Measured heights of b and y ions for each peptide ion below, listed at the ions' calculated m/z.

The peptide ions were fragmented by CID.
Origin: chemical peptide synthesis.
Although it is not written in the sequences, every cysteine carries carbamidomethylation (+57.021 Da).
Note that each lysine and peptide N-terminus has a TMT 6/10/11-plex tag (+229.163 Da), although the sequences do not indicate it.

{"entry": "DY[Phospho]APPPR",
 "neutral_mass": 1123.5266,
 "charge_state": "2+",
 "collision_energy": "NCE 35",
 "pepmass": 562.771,
 "mzs": [175.119, 272.172, 345.197, 369.224, 466.277, 537.314, 588.227, 659.264, 756.317, 780.344, 853.369, 950.422],
 "intensities": [120, 150, 310, 200, 609, 180, 150, 999, 410, 330, 150, 170],
 "label": ["y1", "y2", "b1", "y3", "y4", "y5", "b2", "b3", "b4", "y6", "b5", "b6"]}

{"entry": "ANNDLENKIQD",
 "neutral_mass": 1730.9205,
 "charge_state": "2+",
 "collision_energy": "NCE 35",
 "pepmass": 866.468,
 "mzs": [301.207, 415.250, 529.293, 544.811, 602.325, 644.320, 679.377, 716.367, 732.445, 735.919, 757.404, 799.949, 846.488, 886.447, 975.531, 1000.490, 1088.615, 1203.642, 1317.685, 1357.748, 1431.728, 1470.832],
 "intensities": [40, 50, 70, 10, 20, 659, 569, 10, 80, 719, 110, 999, 220, 170, 90, 70, 490, 50, 30, 20, 70, 10],
 "label": ["b1", "b2", "b3", "y7++", "y8++", "b4", "b8++", "y10++", "y4", "b9++", "b5", "b10++", "y5", "b6", "y6", "b7", "y7", "y8", "y9", "b8", "y10", "b9"]}

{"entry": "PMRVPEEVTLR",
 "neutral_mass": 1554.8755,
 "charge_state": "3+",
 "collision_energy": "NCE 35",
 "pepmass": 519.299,
 "mzs": [175.119, 288.203, 307.686, 357.220, 389.251, 405.747, 422.232, 458.263, 470.268, 471.766, 488.319, 534.789, 549.817, 584.323, 614.365, 615.337, 617.362, 634.847, 691.389, 713.433, 746.404, 843.457, 939.528, 942.525, 1268.687],
 "intensities": [261, 31, 446, 123, 108, 46, 246, 184, 415, 77, 584, 538, 61, 400, 169, 31, 415, 999, 815, 61, 138, 430, 61, 77, 31],
 "label": ["y1", "y2", "b3++", "b4++", "y3", "b5++", "y7++", "b2", "b6++", "y8++", "y4", "b7++", "y9++", "b8++", "b3", "y10++", "y5", "b9++", "b10++", "b4", "y6", "y7", "b6", "y8", "b9"]}

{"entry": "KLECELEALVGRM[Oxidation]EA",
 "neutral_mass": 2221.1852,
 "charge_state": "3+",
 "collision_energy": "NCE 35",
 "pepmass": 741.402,
 "mzs": [415.281, 495.296, 559.818, 579.255, 616.360, 617.311, 678.324, 680.881, 716.400, 772.942, 791.408, 822.476, 862.445, 929.037, 991.488, 1002.555],
 "intensities": [182, 91, 454, 182, 363, 182, 182, 726, 999, 726, 91, 363, 182, 91, 91, 182],
 "label": ["b3++", "b4++", "b5++", "y5", "b6++", "y11++", "y6", "b7++", "b8++", "b9++", "y7", "b10++", "y8", "b12++", "y9", "b13++"]}

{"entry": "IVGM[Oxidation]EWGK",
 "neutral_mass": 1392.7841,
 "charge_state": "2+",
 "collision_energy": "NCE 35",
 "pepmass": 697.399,
 "mzs": [343.254, 442.323, 619.377, 952.476, 1051.544],
 "intensities": [999, 999, 999, 500, 500],
 "label": ["b1", "b2", "y3", "y6", "y7"]}

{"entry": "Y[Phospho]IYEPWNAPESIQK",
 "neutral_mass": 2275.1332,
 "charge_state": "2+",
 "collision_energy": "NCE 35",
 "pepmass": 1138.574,
 "mzs": [376.276, 473.200, 504.334, 558.317, 586.284, 617.418, 704.450, 749.347, 833.493, 878.390, 902.478, 930.546, 975.443, 1001.583, 1115.626, 1161.522, 1275.565, 1301.705, 1346.602, 1398.758, 1527.800, 1572.697, 1690.864, 1803.948, 1900.872],
 "intensities": [70, 130, 80, 60, 100, 40, 140, 230, 20, 999, 20, 709, 40, 270, 190, 70, 240, 40, 420, 859, 80, 70, 80, 40, 50],
 "label": ["y1", "b1", "y2", "y8++", "b2", "y3", "y4", "b3", "y5", "b4", "y13++", "y6", "b5", "y7", "y8", "b6", "b7", "y9", "b8", "y10", "y11", "b10", "y12", "y13", "b13"]}

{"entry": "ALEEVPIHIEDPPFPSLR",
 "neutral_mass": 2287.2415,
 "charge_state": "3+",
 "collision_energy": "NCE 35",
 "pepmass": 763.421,
 "mzs": [407.235, 472.288, 543.334, 559.824, 616.366, 654.341, 672.377, 680.887, 716.409, 738.401, 771.445, 808.943, 813.462, 868.498, 873.465, 908.988, 928.489, 981.582, 1057.531, 1170.615, 1475.794],
 "intensities": [20, 30, 20, 280, 90, 50, 120, 90, 30, 999, 120, 50, 719, 10, 10, 10, 30, 150, 70, 50, 10],
 "label": ["y7++", "y4", "b3", "b8++", "b9++", "y11++", "b4", "b10++", "y6", "b11++", "b5", "y14++", "y7", "b6", "y15++", "b14++", "y8", "b7", "y9", "y10", "b11"]}

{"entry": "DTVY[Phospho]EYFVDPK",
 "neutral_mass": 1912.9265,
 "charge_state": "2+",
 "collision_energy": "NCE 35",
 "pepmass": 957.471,
 "mzs": [345.197, 376.276, 446.245, 473.328, 545.313, 588.355, 687.424, 788.343, 834.492, 917.385, 997.556, 1080.449, 1126.598, 1227.517, 1326.586, 1369.628, 1441.613, 1569.744],
 "intensities": [30, 70, 10, 999, 20, 40, 20, 20, 90, 190, 30, 40, 10, 50, 90, 10, 769, 20],
 "label": ["b1", "y1", "b2", "y2", "b3", "y3", "y4", "b4", "y5", "b5", "y6", "b6", "y7", "b7", "b8", "y8", "b9", "y10"]}

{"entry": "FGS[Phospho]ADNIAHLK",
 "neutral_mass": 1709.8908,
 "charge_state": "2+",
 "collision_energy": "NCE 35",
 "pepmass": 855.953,
 "mzs": [376.276, 377.239, 434.260, 489.360, 520.309, 601.258, 611.776, 626.419, 639.326, 667.837, 668.318, 672.296, 697.456, 787.323, 810.540, 901.365, 924.583, 1014.450, 1039.610, 1085.487, 1110.647, 1222.546, 1277.645, 1334.667, 1335.630],
 "intensities": [899, 180, 90, 330, 10, 50, 40, 450, 30, 180, 569, 70, 410, 569, 280, 60, 999, 150, 180, 180, 500, 170, 20, 90, 430],
 "label": ["y1", "b1", "b2", "y2", "y7++", "b3", "b9++", "y3", "y9++", "y10++", "b10++", "b4", "y4", "b5", "y5", "b6", "y6", "b7", "y7", "b8", "y8", "b9", "y9", "y10", "b10"]}

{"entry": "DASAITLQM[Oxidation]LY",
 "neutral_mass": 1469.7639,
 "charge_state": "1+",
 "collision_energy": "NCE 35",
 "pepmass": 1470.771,
 "mzs": [416.234, 503.266, 574.303, 687.387, 784.391, 788.435, 901.519, 1029.578, 1126.581, 1176.613, 1289.697],
 "intensities": [20, 130, 300, 579, 10, 410, 509, 999, 30, 609, 999],
 "label": ["b2", "b3", "b4", "b5", "y6", "b6", "b7", "b8", "y10", "b9", "b10"]}

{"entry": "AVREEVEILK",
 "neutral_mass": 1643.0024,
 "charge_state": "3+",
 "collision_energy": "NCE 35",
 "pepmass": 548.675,
 "mzs": [245.184, 278.692, 301.207, 301.726, 343.213, 376.276, 400.276, 407.735, 415.781, 457.269, 480.302, 489.360, 521.790, 556.377, 578.332, 602.444, 622.874, 634.874, 672.408, 685.419, 731.486, 814.462, 830.555, 913.530, 959.597, 1042.573, 1088.640, 1155.657, 1268.741],
 "intensities": [10, 70, 50, 10, 140, 589, 80, 689, 20, 180, 10, 699, 999, 10, 290, 509, 30, 330, 90, 10, 260, 30, 220, 30, 40, 60, 40, 30, 50],
 "label": ["y2++", "b3++", "b1", "y3++", "b4++", "y1", "b2", "b5++", "y5++", "b6++", "y6++", "y2", "b7++", "b3", "b8++", "y3", "y8++", "b9++", "y9++", "b4", "y4", "b5", "y5", "b6", "y6", "b7", "y7", "b8", "b9"]}

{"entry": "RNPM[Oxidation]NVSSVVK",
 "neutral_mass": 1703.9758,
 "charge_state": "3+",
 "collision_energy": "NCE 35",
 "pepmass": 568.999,
 "mzs": [376.276, 429.726, 475.344, 479.261, 522.777, 615.827, 661.445, 665.361, 744.402, 748.477],
 "intensities": [749, 250, 999, 500, 500, 250, 250, 250, 250, 500],
 "label": ["y1", "b5++", "y2", "b6++", "b7++", "b9++", "y4", "b10++", "b4", "y5"]}